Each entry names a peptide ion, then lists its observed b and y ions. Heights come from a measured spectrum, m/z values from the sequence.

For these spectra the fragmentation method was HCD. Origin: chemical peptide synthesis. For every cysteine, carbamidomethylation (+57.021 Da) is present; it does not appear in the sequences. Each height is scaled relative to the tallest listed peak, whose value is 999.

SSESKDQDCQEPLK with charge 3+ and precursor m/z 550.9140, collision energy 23
147.11 36 y1
175.07 327 b2
260.20 5 y2
304.11 30 b3
357.25 59 y3
381.67 10 b7++
387.69 21 y6++
391.15 11 b4
439.18 42 b8++
445.21 15 y7++
486.29 28 y4
519.20 12 b9++
566.75 5 y9++
583.22 17 b10++
614.35 49 y5
630.80 50 y10++
634.27 8 b6
647.75 21 b11++
674.31 402 y11++
696.27 12 b12++
738.84 999 y12++
752.81 13 b13++
762.33 8 b7
774.38 51 y6
782.35 171 y13++
877.35 10 b8
889.41 22 y7

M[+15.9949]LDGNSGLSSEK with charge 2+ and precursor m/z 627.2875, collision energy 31
147.11 143 y1
261.13 427 b2
276.16 76 y2
363.19 225 y3
376.15 222 b3
433.18 45 b4
450.22 378 y4
547.22 50 b5
553.77 35 y11++
563.30 108 y5
620.33 229 y6
634.25 27 b6
707.36 282 y7
821.40 87 y8
878.42 480 y9
993.45 999 y10
1106.53 115 y11

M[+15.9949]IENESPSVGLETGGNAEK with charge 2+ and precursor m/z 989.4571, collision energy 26
147.11 33 y1
261.13 275 b2
276.16 49 y2
347.19 24 y3
390.17 254 b3
461.24 20 y4
504.21 111 b4
518.26 33 y5
575.28 129 y6
629.82 31 y13++
633.25 444 b5
676.33 147 y7
720.29 386 b6
805.37 195 y8
817.34 19 b7
859.40 96 y17++
904.37 23 b8
918.45 75 y9
975.47 762 y10
1003.44 181 b9
1074.54 131 y11
1161.57 63 y12
1173.55 56 b11
1258.63 999 y13
1302.59 32 b12
1345.66 452 y14
1403.64 29 b13
1474.70 54 y15
1588.74 99 y16
1717.79 27 y17

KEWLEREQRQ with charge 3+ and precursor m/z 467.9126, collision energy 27
147.08 29 y1
258.14 33 b2
303.18 11 y2
358.69 65 y5++
421.73 11 b6++
423.21 52 y6++
431.24 55 y3
444.22 17 b3
479.76 159 y7++
486.25 28 b7++
550.28 13 b8++
557.31 7 b4
560.28 15 y4
572.80 765 y8++
637.32 999 y9++
686.35 6 b5

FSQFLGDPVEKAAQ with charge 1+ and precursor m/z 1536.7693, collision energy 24
417.25 39 y4
546.29 39 y5
623.32 19 b5
742.41 999 y7
795.37 74 b7
857.44 33 y8
914.46 152 y9
991.49 89 b9
1027.54 37 y10
1120.53 120 b10
1174.61 49 y11
1248.63 143 b11
1302.67 31 y12
1319.66 298 b12
1390.70 538 b13

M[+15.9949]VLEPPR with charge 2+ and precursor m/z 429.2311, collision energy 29
175.12 155 y1
247.11 243 b2
272.17 41 y2
306.18 8 y5++
360.20 163 b3
369.22 999 y3
498.27 320 y4
611.35 878 y5
710.42 126 y6